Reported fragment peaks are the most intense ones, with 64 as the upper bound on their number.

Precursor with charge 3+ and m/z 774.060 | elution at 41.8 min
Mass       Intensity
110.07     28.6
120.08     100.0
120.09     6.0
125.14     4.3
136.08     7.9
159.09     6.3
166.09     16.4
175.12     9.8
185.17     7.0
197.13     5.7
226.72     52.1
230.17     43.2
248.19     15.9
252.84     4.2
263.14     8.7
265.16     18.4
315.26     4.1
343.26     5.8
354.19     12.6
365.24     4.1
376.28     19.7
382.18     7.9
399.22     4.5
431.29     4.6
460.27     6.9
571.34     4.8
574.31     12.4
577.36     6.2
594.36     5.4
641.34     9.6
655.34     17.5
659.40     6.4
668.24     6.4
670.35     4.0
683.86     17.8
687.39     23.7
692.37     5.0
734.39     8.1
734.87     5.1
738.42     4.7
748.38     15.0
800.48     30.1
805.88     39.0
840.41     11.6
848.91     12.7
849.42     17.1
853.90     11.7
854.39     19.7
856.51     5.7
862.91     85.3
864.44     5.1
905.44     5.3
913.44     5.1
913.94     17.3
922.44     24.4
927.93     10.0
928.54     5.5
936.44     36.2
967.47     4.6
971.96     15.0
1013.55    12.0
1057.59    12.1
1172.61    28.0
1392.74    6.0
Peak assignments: 110.07: imm(H), 120.08: imm(F), 166.09: y1, 230.17: intact tag, 265.16: y2, 460.27: b2, 574.31: b3, 655.34: b9^2, 659.40: a4, 683.86: b10^2, 687.39: b4, 748.38: b11^2, 800.48: b5, 805.88: b12^2, 853.90: b13-H2O^2, 854.39: b13-NH3^2, 862.91: b13^2, 922.44: y16-NH3^2, 927.93: b14-NH3^2, 928.54: b6, 936.44: b14^2, 971.96: b15^2, 1057.59: b7, 1172.61: b8
Shortlist: {"[+229.1629]-TENLIQEDHGEDNFAIVF": "99%"}
Mods: a TMT 6/10/11-plex tag on the N-terminus
Molecular formula: C100[13C]4H155N24[15N]O35
Bonds covered: 16 of 17
Protein: V-type proton ATPase subunit B3 (VHA-B3, Q8W4E2)
Species: Arabidopsis thaliana
Residues the ladder does not order: T1-E2

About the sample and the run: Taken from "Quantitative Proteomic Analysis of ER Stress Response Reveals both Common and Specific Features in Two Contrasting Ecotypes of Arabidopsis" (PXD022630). This sample is of Arabidopsis thaliana origin. The sample: material: whole seedlings. Peptides were produced with trypsin as the protease. Instrument and fragmentation method: Q Exactive, HCD.